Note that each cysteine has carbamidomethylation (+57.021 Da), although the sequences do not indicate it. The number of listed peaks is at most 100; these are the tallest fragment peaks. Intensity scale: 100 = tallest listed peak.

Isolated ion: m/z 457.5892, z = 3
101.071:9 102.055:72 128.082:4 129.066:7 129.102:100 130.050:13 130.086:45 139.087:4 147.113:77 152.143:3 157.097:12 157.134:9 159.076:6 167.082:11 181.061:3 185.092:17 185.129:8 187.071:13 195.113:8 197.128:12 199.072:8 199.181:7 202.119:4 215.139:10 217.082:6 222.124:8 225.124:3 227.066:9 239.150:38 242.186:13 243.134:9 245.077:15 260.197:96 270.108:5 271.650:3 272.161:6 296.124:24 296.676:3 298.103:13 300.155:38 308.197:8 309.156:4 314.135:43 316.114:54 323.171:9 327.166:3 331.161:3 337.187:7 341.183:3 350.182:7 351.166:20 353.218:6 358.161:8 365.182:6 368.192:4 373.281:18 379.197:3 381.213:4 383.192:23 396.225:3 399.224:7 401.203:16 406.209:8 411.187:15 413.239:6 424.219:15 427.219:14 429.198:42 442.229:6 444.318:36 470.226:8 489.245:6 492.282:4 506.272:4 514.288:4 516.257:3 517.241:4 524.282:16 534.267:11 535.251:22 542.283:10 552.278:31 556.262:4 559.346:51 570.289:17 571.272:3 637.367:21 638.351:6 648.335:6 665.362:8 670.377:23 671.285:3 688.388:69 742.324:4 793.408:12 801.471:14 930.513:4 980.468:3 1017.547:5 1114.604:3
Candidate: QKPSEIEDAIIK (near certain, 99%)
Monoisotopic mass: 1369.7453 Da; Precursor mass error: +0.3 ppm; Bond coverage: 10 of 11; From protein: 40S ribosomal protein S15 (PF3D7_1358800, Q8IDB0); Taxon: Plasmodium falciparum; Observed mass: 1369.746 Da; Residues the ladder does not order: Q1-K2
Labelled peaks: [(101.071, "a1"), (102.055, "Imm-E"), (129.102, "y1-H2O"), (130.086, "y1-NH3"), (147.113, "y1"), (239.150, "b2-H2O"), (242.186, "y2-H2O"), (260.197, "y2"), (296.124, "int(PSE-H2O)"), (298.103, "int(EDA-H2O)"), (300.155, "int(DAI)"), (314.135, "int(PSE)"), (316.114, "int(EDA)"), (337.187, "b3-NH3"), (358.161, "int(IED)"), (373.281, "y3"), (413.239, "int(DAII)"), (424.219, "b4-NH3"), (427.219, "int(PSEI)"), (429.198, "int(IEDA)"), (442.229, "int(KPSE)"), (444.318, "y4"), (552.278, "b5-H2O"), (556.262, "int(PSEIE)"), (559.346, "y5"), (570.289, "b5"), (665.362, "b6-H2O"), (670.377, "y6-H2O"), (671.285, "int(PSEIED)"), (688.388, "y6"), (801.471, "y7"), (930.513, "y8"), (980.468, "b9-H2O"), (1017.547, "y9"), (1114.604, "y10")]

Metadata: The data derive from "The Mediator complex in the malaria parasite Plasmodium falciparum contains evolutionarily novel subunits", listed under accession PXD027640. Species of origin: Plasmodium falciparum 3D7. The study asks whether Plasmodium falciparum has a Mediator complex. It identifies interaction partners of the conserved Mediator subunit PfMed31 by co-immunoprecipitation of HA-tagged PfMed31 from parasites, followed by mass spectrometry. Only one pull-down run is deposited. Sample details: strain: 3D7; genotype: PfMed31 HA-tagged; treatment: bait: PfMed31-HA. Digest: trypsin. Data acquired on Q Exactive.